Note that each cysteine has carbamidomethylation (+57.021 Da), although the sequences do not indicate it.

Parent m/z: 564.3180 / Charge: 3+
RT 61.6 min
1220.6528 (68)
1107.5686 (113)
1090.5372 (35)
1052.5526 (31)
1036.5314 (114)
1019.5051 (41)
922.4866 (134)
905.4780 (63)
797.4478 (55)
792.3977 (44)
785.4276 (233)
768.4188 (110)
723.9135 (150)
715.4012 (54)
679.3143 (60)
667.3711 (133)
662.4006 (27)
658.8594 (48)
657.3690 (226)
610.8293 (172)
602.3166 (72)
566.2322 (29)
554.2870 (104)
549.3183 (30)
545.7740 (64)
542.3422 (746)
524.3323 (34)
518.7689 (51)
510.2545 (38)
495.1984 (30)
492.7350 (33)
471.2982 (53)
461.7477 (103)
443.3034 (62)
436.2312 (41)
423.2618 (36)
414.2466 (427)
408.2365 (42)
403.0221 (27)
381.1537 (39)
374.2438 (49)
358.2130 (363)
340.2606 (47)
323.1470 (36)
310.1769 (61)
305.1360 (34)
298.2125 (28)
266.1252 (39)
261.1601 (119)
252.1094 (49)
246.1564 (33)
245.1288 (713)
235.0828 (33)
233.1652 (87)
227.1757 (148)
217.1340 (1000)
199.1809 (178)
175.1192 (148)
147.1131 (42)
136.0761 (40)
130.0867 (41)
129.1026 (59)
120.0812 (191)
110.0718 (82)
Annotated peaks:
- 217.1340: a2
- 542.3422: y5
- 245.1288: b2
- 414.2466: y4
- 358.2130: b3
- 785.4276: y7
- 657.3690: y6
- 120.0812: Imm-F
- 199.1809: internal LI-CO
- 610.8293: y11^2
- 723.9135: y13^2
- 175.1192: y1
- 227.1757: internal LI
- 922.4866: y8
- 667.3711: y12^2
- 261.1601: internal FL
- 1036.5314: y9
- 1107.5686: y10
- 554.2870: y10^2
- 461.7477: y8^2
- 233.1652: internal FL-CO
- 110.0718: Imm-H
- 602.3166: y11-NH3^2
- 1220.6528: y11
- 545.7740: y10-NH3^2
- 443.3034: a4
- 797.4478: y14^2
- 715.4012: y13-NH3^2
- 471.2982: b4
- 518.7689: y9^2
- 252.1094: internal NH
- 374.2438: internal FLI
- 658.8594: y12-NH3^2
- 340.2606: internal LIL
- 1019.5051: y9-NH3
- 436.2312: internal LANH
- 266.1252: internal HQ
- 381.1537: internal HQD
- 510.2545: y9-NH3^2
- 323.1470: internal ANH
- 1090.5372: y10-NH3
- 246.1564: y2
- 495.1984: internal NHQD
- 298.2125: internal ILA
Plausible peptides:
  PFLILANHQDKPAAR: 0.99
Modified residues: none | Elemental formula: C77H123N23O20 | Monoisotopic mass: 1689.9315 Da | Precursor error: +0.4 ppm | From protein: ADP-ribosylation factor-like protein 15 (ARL15, Q9NXU5) | Location: 136-150 | Observed mass: 1689.932 Da | Residues whose order the peaks leave open: P12-A13

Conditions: Species of origin: Homo sapiens. These are HCD spectra.